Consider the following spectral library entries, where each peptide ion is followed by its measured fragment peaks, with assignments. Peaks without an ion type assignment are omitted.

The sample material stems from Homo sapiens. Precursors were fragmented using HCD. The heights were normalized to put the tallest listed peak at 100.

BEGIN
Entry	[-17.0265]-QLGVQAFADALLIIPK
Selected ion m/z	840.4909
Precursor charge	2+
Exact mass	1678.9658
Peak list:
101.071 <14> imm(Q)
120.081 <10> imm(F)
129.102 <73> y1-H2O
130.086 <6> y1-NH3
147.112 <20> y1
157.097 <9> internal-GV
172.108 <5> internal-QA-CO
200.102 <12> internal-QA
211.143 <3> internal-IP
225.121 <8> b2
226.154 <12> y2-H2O
227.175 <4> internal-LL
228.133 <9> internal-VQ
244.165 <100> y2
254.148 <2> a3
285.154 <12> internal-GVQ
298.212 <6> internal-ALL
300.154 <7> internal-DAL
334.139 <4> internal-FAD
353.217 <93> a4
357.248 <38> y3
371.190 <6> internal-ADAL
381.212 <55> b4
398.236 <9> internal-LGVQ
405.174 <5> internal-AFAD
411.295 <5> internal-ALLI
413.238 <12> internal-DALL
470.329 <8> y4
509.270 <32> b5
562.295 <5> b6-H2O
580.307 <66> b6
583.412 <7> y5
727.373 <12> b7
767.536 <4> y7
798.416 <6> b8
882.561 <5> y8
913.434 <7> b9
953.598 <13> y9
984.477 <8> b10
1100.671 <13> y10
1171.696 <12> y11
END
P(correct): 0.99

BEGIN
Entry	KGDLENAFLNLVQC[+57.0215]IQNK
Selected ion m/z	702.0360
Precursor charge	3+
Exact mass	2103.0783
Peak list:
101.071 <7> imm(Q)
120.081 <48> imm(F)
129.102 <14> y1-H2O
130.086 <5> y1-NH3
147.113 <7> y1
200.139 <12> internal-LN-CO
228.134 <24> internal-LN
242.150 <5> internal-IQ
261.155 <21> y2
289.096 <7> internal-QC[+57.0215]
364.682 <7> b7++
371.203 <11> y3-H2O
372.187 <15> y3-NH3
389.214 <19> y3
395.696 <11> y6++
402.179 <8> internal-QC[+57.0215]I
438.217 <13> b8++
445.232 <5> y7++
494.758 <15> b9++
502.298 <19> y4
551.780 <15> b10++
608.322 <34> b11++
657.320 <8> b6
662.328 <40> y5
728.357 <49> b7
773.361 <33> y6-NH3
790.388 <100> y6
801.901 <6> b14++
858.397 <5> b8-NH3
872.434 <5> y7-NH3
875.426 <80> b8
889.457 <72> y7
988.511 <34> b9
1002.538 <14> y8
1085.529 <9> b10-NH3
1102.551 <85> b10
1116.583 <24> y9
1215.635 <25> b11
1314.694 <5> b12
END
P(correct): 0.99

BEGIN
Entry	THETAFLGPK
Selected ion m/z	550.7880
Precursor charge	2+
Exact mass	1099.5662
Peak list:
120.081 <33> imm(F)
129.102 <67> y1-H2O
130.086 <33> y1-NH3
147.113 <43> y1
211.118 <14> a2
221.103 <11> b2-H2O
226.154 <9> y2-H2O
239.114 <71> b2
244.166 <29> y2
267.108 <13> internal-HE
301.186 <48> y3
368.157 <16> b3
414.271 <19> y4
491.258 <11> y9-H2O++
500.268 <41> y9++
542.276 <19> prec-NH3++
561.342 <14> y5
632.377 <6> y6
733.426 <34> y7
844.457 <15> y8-H2O
845.447 <6> y8-NH3
862.465 <100> y8
END
P(correct): 0.99